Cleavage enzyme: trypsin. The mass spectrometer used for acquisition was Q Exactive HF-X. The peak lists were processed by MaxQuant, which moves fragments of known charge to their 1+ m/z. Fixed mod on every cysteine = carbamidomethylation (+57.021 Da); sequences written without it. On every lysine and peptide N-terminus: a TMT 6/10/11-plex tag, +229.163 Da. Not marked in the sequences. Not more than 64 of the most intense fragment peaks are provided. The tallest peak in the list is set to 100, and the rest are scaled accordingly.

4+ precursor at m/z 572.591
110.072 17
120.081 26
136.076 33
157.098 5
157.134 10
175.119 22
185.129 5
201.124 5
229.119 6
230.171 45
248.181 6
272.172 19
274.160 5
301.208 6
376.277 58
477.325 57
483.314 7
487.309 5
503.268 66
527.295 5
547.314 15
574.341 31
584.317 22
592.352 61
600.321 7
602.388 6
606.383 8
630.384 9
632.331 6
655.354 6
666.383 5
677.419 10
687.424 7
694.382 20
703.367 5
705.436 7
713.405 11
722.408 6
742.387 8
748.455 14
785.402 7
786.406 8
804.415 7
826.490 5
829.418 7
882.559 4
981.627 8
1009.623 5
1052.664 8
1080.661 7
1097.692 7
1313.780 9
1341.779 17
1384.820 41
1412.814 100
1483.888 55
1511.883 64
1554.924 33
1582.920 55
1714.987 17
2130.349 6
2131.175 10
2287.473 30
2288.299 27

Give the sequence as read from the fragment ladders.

For the precursor at m/z 572.591 in charge state 4+, the neutral mass is 2286.335 Da.

y ladder, read from the C-terminal end, beginning with water plus a proton (19.018):
y1 376.277: +357.259 = K(+229.16)
y2 477.325: +101.048 = T
y3 592.352: +115.027 = D
y4 705.436: +113.084 = L/I
Beyond the last y ion, up to the whole peptide (MH+): 1581.91 = an unread stretch

Start at 1.007 (a proton) and follow the b series from the N-terminus:
b1 301.208: +300.201 = A with the terminal +229.16
b3 503.268: +202.060 = possibly A + M, or D + S (order not shown)
b4 600.321: +97.053 = P
b5 713.405: +113.084 = L/I
b6 826.490: +113.085 = L/I
b? 1341.779: +515.289 = an unread stretch
b? 1412.814: +71.035 = A
b? 1511.883: +99.069 = V
b? 1582.920: +71.037 = A

That gives A<gap 202.060>PLL<gap 515.289>AVALDTK; these steps do not settle the rest. Any L could be I.

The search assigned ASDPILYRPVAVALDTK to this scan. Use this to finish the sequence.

202.060: SD, 202.059 by calculation
515.289: YRPV, 515.286 by calculation
Calculated mass 2286.335 Da; observed 2286.335 Da.

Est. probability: 99%
Ions assigned: 136.08 -> immonium Y, 157.13 -> internal AL-CO, 185.13 -> internal AL, 201.12 -> internal LD-CO, 229.12 -> internal LD, 230.17 -> whole tag, 301.21 -> b1, 376.28 -> y1, 477.33 -> y2, 503.27 -> b3, 574.34 -> y3-H2O, 592.35 -> y3, 600.32 -> b4, 687.42 -> y4-H2O, 705.44 -> y4, 713.41 -> b5, 826.49 -> b6, 1313.78 -> a10, 1341.78 -> b10, 1384.82 -> a11, 1412.81 -> b11, 1483.89 -> a12, 1511.88 -> b12, 1554.92 -> a13, 1582.92 -> b13